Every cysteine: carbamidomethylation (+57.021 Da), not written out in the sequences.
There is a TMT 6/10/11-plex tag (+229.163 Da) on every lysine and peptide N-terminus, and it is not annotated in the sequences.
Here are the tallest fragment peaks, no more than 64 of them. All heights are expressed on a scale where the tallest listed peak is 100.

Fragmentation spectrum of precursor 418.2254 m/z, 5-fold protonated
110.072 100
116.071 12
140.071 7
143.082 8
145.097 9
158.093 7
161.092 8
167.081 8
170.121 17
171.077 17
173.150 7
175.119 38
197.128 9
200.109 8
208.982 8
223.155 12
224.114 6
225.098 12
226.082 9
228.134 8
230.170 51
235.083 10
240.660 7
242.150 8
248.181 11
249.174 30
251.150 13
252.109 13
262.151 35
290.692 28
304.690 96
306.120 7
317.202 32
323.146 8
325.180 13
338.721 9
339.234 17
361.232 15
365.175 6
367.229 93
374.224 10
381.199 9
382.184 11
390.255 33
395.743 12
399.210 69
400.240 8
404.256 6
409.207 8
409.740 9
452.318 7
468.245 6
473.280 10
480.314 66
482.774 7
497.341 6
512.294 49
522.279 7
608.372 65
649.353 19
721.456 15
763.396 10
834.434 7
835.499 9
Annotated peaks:
  110.072 immonium H
  304.690 b(3)++
  367.229 b(1)
  399.210 y(3)
  480.314 b(2)
  608.372 b(3)
  230.170 intact tag
  512.294 y(4)
  175.119 y(1)
  262.151 y(2)
  649.353 y(5)
  339.234 a(1)
  361.232 b(4)++
  721.456 b(4)
  325.180 y(5)++
  251.150 int. HI
  252.109 int. NH
  225.098 int. HS
  223.155 int. HI-CO
  382.184 y(3)-NH3
  763.396 y(6)
  835.499 b(5)
  381.199 y(3)-H2O
  409.740 b(5)-NH3++
  323.146 int. ANH
  228.134 int. LN
  242.150 int. LQ
  409.207 y(7)-NH3++
  200.109 y(3)++
  834.434 y(7)
  482.774 b(6)++
  240.660 b(2)++
  452.318 a(2)
  158.093 y(1)-NH3
  224.114 int. NH-CO
  468.245 y(8)++
Putative peptide: HLQLNETSTANHIHSR
Confidence: very strong
Other possibilities: none in contention
Mods: only the fixed ones
Elemental formula: C85[13C]4H144N29[15N]O28
Theoretical neutral mass: 2086.0871 Da
Cleavages seen: 14 of 15
From protein: Transmembrane protein 41A (TMEM41A, Q96HV5)
Precursor neutral mass: 2086.091 Da

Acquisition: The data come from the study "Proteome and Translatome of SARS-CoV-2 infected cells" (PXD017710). The sample originates from Homo sapiens. Sample conditions: run type: fraction series; material: cells; fraction: 8. Proteolysis was carried out with trypsin. Instrument: Q Exactive HF (fragmentation by HCD).